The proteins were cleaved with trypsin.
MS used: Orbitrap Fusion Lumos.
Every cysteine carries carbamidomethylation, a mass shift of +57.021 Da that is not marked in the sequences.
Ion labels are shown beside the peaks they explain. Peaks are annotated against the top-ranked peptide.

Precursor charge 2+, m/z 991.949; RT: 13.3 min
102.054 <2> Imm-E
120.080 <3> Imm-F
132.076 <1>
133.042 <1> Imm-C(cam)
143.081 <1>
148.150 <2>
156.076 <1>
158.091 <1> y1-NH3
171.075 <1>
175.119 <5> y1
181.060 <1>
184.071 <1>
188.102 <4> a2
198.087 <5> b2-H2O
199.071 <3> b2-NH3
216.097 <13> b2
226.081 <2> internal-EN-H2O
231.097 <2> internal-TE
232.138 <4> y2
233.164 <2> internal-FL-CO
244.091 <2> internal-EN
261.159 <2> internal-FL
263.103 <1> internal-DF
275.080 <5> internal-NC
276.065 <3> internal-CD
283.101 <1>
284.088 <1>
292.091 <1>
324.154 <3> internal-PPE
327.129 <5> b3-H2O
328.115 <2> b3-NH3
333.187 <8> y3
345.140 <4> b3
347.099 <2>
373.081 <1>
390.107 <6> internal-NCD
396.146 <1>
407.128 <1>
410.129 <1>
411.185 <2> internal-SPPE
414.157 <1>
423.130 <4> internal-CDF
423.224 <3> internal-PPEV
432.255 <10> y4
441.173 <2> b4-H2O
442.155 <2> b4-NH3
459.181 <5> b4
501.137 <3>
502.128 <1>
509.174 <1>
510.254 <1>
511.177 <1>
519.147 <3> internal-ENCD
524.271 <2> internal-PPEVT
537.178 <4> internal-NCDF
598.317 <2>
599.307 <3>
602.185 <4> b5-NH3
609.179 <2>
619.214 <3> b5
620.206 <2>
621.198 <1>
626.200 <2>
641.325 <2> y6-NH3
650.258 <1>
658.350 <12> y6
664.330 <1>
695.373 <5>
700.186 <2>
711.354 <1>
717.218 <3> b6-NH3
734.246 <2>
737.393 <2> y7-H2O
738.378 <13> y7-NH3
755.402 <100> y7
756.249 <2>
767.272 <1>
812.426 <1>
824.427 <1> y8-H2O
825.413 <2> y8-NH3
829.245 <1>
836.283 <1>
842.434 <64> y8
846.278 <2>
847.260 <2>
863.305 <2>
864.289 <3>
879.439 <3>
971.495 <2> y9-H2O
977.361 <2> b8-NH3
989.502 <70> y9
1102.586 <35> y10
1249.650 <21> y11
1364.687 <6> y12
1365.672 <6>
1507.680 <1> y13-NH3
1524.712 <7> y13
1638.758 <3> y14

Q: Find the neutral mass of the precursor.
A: That works out to 1981.883 Da: (m/z − 1.00728) × 2.

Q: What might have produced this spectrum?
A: {"NTENCDFLFSPPEVTGR": "almost certain"}

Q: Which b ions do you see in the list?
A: b2, b3, b4 and b5.

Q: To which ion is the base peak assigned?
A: The ion y7 accounts for m/z 755.402: the last 7 residues (PPEVTGR), charge 1+.

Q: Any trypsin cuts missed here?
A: No site was missed.

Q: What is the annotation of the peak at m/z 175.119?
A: m/z 175.119 corresponds to y1, i.e. the last residue (R), charge 1+.